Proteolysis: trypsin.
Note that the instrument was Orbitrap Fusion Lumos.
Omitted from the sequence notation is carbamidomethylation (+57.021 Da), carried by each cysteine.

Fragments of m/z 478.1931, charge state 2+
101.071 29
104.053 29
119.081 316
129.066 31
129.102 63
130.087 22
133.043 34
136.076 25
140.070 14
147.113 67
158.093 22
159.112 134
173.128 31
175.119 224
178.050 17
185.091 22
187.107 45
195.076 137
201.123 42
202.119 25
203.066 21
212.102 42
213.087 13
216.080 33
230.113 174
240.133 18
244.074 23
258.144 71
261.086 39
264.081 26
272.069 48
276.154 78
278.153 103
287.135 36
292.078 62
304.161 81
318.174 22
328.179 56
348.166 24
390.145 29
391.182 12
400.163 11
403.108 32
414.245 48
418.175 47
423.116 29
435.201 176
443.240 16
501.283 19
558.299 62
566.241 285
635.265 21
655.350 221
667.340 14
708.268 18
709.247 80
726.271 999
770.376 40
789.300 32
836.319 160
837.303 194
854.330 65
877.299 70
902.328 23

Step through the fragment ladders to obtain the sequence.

Precursor neutral mass is 954.372 Da (m/z 478.1931, charge state 2+).

Starting from water plus a proton (19.018), the y series reads from the C-terminus:
y1 175.119: +156.101 = R
y2 304.161: +129.042 = E
y3 435.201: +131.040 = M
y4 566.241: +131.040 = M
y5 726.271: +160.030 = C(+57.02)
y6 854.330: +128.059 = Q
Subtracting the last y ion from MH+: 101.05 = T

From a start of one proton (1.007), the b ions read from the N-terminal end:
b2 230.113: +229.106 = possibly Q + T (order not shown)
b3 390.145: +160.032 = C(+57.02)

matched_peptide = TQCMMER; calculated_mass = 954.372 Da.

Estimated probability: 99%
Annotation: 726.271 is y5, 566.241 is y4, 175.119 is y1, 837.303 is y6-NH3, 435.201 is y3, 230.113 is b2, 836.319 is y6-H2O, 304.161 is y2, 709.247 is y5-NH3, 854.330 is y6, 292.078 is int(CM), 418.175 is y3-NH3, 212.102 is b2-H2O, 287.135 is y2-NH3, 133.043 is Imm-C(cam), 390.145 is b3, 423.116 is int(CMM), 104.053 is Imm-M, 101.071 is Imm-Q, 264.081 is int(CM-CO), 202.119 is a2, 158.093 is y1-NH3, 708.268 is y5-H2O, 213.087 is b2-NH3